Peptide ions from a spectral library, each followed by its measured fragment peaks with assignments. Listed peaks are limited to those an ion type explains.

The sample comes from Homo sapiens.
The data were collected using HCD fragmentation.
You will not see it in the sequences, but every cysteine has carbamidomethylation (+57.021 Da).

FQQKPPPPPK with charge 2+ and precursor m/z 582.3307
888.532 / 16% <y_8>
760.469 / 16% <y_7>
632.374 / 93% <y_6>
535.324 / 23% <y_5>
532.286 / 28% <b_4>
500.288 / 15% <y_9-NH3(2+)>
438.270 / 100% <y_4>
420.259 / 16% <y_4-H2O>
412.226 / 17% <b_7(2+)>
404.190 / 14% <b_3>
363.699 / 20% <b_6(2+)>
341.218 / 72% <y_3>
323.206 / 21% <y_3-H2O>
276.134 / 71% <b_2>
259.108 / 28% <b_2-NH3>
257.160 / 23% <int. QK>
244.165 / 34% <y_2>
226.154 / 16% <y_2-H2O>
195.113 / 14% <int. PP>
147.112 / 18% <y_1>
130.086 / 8% <y_1-NH3>
129.102 / 56% <y_1-H2O>
120.081 / 78% <Imm-F>
Estimated confidence: secure

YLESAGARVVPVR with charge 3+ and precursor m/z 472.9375
994.579 / 2% <y_10-NH3>
907.548 / 3% <y_9-NH3>
836.511 / 6% <y_8-NH3>
779.490 / 2% <y_7-NH3>
708.453 / 3% <y_6-NH3>
627.371 / 22% <y_12(2+)>
618.366 / 1% <y_12-H2O(2+)>
570.829 / 56% <y_11(2+)>
569.378 / 6% <y_5>
561.824 / 8% <y_11-H2O(2+)>
506.307 / 22% <y_10(2+)>
497.304 / 1% <y_10-H2O(2+)>
470.309 / 4% <y_4>
462.791 / 3% <y_9(2+)>
454.277 / 1% <y_9-NH3(2+)>
427.273 / 3% <y_8(2+)>
371.241 / 8% <y_3>
354.214 / 6% <y_3-NH3>
277.155 / 4% <b_2>
249.160 / 36% <a_2>
243.134 / 3% <int. LE>
217.082 / 2% <int. ES>
216.098 / 1% <int. SAG>
215.139 / 3% <int. LE-CO>
199.072 / 2% <int. ES-H2O>
197.129 / 3% <int. VP>
189.087 / 1% <int. ES-CO>
175.119 / 25% <y_1>
169.134 / 3% <int. VP-CO>
159.077 / 1% <int. SA>
158.093 / 3% <y_1-NH3>
136.076 / 100% <Imm-Y>
131.082 / 2% <int. SA-CO>
112.087 / 2% <Imm-R-NH3>
102.055 / 2% <Imm-E>
Estimated confidence: secure